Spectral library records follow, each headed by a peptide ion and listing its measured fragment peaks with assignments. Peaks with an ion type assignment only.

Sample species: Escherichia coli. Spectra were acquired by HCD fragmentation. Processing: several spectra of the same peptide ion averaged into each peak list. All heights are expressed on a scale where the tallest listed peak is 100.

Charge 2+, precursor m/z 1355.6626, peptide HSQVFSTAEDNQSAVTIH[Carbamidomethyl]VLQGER
101.071 7 immonium Q
110.071 100 immonium H
120.081 13 immonium F
158.092 5 y1-17
175.119 27 y1
197.103 6 a2
200.139 6 int QV-28
207.087 10 b2-18
225.098 61 b2
228.133 5 int QV
242.149 4 int LQ
266.160 5 int H[Carbamidomethyl]V-28
294.155 7 int H[Carbamidomethyl]V
315.165 13 int SQV
335.145 23 b3-18
353.156 39 b3
361.182 18 y3
409.218 4 int TIH[Carbamidomethyl]
424.229 24 a4
434.213 9 b4-18
452.224 39 b4
489.240 17 y4
571.297 10 a5
581.281 6 b5-18
599.292 17 b5
602.324 41 y5
668.311 7 b6-18
686.324 5 b6
701.392 28 y6
878.445 6 y7-17
895.472 49 y7
1008.555 11 y8
1102.475 4 b10
1109.605 22 y9
1208.667 9 y10
1279.702 7 y11
1366.733 10 y12
1608.830 9 y14
Estimated confidence: very strong

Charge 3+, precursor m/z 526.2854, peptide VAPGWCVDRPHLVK
110.072 58 immonium H
127.087 18 int PG-28
129.102 80 y1-18
130.086 47 y1-17
143.118 100 a2
147.113 82 y1
155.081 32 int PG
159.092 62 immonium W
171.113 55 b2
216.113 10 int GW-28
226.118 9 int APG
244.107 12 int GW
246.181 35 y2
341.160 12 int PGW
469.583 58 y12^3
532.755 16 b10-17^2
533.794 17 y9^2
593.376 11 y5
626.834 29 y10^2
655.344 87 y11^2
658.263 11 int PGWCVD
703.871 48 y12^2
749.479 14 y6
963.572 12 y8
1064.503 14 b10-17
1066.583 23 y9
1309.683 13 y11
Estimated confidence: very strong

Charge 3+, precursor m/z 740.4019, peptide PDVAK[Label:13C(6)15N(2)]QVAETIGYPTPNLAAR
101.071 16 immonium Q
102.055 9 immonium E
136.076 18 immonium Y
173.092 5 int AE-28
175.119 21 y1
185.127 8 int LA
187.143 7 int TI-28
197.128 6 int TI-18
201.087 18 int AE
212.102 8 int PN
213.087 9 b2
215.139 5 int TI
254.149 5 int TIG-18
272.160 5 int TIG
284.123 21 int AET-18
302.134 12 int AET
325.186 11 int PNL
383.191 6 b4
396.223 6 int PNLA
410.202 12 int PTPN
624.344 8 y6-17
641.371 17 y6
822.445 6 y8-17
839.471 100 y8
1002.535 19 y9
1059.556 76 y10
1172.641 19 y11
1273.685 20 y12
1473.766 14 y14
Estimated confidence: very strong

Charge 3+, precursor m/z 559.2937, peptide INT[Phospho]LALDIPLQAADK
200.139 5 a2
211.108 7 b2-17
228.134 42 b2
262.139 6 y2
311.171 39 b3-98
333.177 9 y3
339.202 12 int PLQ
404.214 13 y4
410.240 6 int PLQA
424.255 14 b4-98
495.293 9 b5-98
532.273 10 y5
596.303 9 int PLQAAD
628.330 5 y6-17
723.403 6 b7-98
724.393 8 y7-18
742.410 100 y7
855.493 34 y8
970.520 58 y9
1083.605 57 y10
1154.642 68 y11
1267.724 14 y12
Estimated confidence: very strong